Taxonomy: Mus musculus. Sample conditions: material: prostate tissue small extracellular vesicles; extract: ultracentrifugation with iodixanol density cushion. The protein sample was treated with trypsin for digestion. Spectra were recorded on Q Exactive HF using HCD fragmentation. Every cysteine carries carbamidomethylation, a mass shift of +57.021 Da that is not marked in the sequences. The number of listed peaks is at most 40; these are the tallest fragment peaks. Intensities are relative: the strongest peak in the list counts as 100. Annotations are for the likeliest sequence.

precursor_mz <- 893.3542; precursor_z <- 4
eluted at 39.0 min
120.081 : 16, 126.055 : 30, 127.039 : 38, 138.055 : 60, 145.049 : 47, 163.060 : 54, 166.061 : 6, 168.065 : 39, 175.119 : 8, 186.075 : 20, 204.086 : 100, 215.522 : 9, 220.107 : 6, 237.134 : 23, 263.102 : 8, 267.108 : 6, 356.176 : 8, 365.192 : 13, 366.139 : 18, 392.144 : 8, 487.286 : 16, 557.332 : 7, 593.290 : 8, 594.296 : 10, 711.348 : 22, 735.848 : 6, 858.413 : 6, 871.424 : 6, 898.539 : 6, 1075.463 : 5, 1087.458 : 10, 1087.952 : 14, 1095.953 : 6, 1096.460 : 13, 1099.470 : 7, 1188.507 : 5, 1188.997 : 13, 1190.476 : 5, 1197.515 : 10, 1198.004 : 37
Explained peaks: -
Candidates, best first: unassigned
Observed mass: 3569.388 Da